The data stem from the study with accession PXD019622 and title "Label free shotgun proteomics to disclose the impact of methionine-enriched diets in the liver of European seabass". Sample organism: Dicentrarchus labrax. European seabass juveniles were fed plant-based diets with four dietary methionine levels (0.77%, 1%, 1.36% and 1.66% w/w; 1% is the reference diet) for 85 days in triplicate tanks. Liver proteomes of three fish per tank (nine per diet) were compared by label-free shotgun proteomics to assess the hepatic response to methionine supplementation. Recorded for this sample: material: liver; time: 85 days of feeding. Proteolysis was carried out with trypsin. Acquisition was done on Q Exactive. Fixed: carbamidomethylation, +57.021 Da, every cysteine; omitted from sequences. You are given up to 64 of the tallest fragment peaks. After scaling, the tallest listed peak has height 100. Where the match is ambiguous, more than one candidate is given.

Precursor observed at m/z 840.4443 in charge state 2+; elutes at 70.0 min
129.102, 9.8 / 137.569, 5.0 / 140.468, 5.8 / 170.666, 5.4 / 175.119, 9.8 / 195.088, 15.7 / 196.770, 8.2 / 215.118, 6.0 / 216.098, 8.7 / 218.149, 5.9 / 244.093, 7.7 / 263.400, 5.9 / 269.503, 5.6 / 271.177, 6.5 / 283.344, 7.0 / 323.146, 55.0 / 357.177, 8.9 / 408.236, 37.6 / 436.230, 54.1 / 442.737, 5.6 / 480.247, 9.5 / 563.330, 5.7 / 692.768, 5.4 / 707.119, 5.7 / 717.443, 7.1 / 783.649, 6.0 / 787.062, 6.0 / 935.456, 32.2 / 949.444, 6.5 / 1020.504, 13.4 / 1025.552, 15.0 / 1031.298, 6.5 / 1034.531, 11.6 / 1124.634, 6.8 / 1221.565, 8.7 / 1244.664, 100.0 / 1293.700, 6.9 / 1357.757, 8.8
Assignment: HGGAIPIVPTSEFQAR (0.90)
Molecular formula: C75H118N22O22
Calculated mass: 1678.8791 Da
Precursor mass error: -3.0 ppm
Backbone bonds with an ion: 6 of 15
Ions assigned:
129.102, 9.8 (unassigned) / 137.569, 5.0 (unassigned) / 140.468, 5.8 (unassigned) / 170.666, 5.4 (unassigned) / 175.119, 9.8 (y1) / 195.088, 15.7 (b2) / 196.770, 8.2 (unassigned) / 215.118, 6.0 (unassigned) / 216.098, 8.7 (unassigned) / 218.149, 5.9 (unassigned) / 244.093, 7.7 (unassigned) / 263.400, 5.9 (unassigned) / 269.503, 5.6 (unassigned) / 271.177, 6.5 (unassigned) / 283.344, 7.0 (unassigned) / 323.146, 55.0 (b4) / 357.177, 8.9 (unassigned) / 408.236, 37.6 (a5) / 436.230, 54.1 (b5) / 442.737, 5.6 (unassigned) / 480.247, 9.5 (unassigned) / 563.330, 5.7 (unassigned) / 692.768, 5.4 (unassigned) / 707.119, 5.7 (unassigned) / 717.443, 7.1 (unassigned) / 783.649, 6.0 (unassigned) / 787.062, 6.0 (unassigned) / 935.456, 32.2 (y8) / 949.444, 6.5 (unassigned) / 1020.504, 13.4 (unassigned) / 1025.552, 15.0 (unassigned) / 1031.298, 6.5 (unassigned) / 1034.531, 11.6 (y9) / 1124.634, 6.8 (unassigned) / 1221.565, 8.7 (unassigned) / 1244.664, 100.0 (y11) / 1293.700, 6.9 (unassigned) / 1357.757, 8.8 (y12)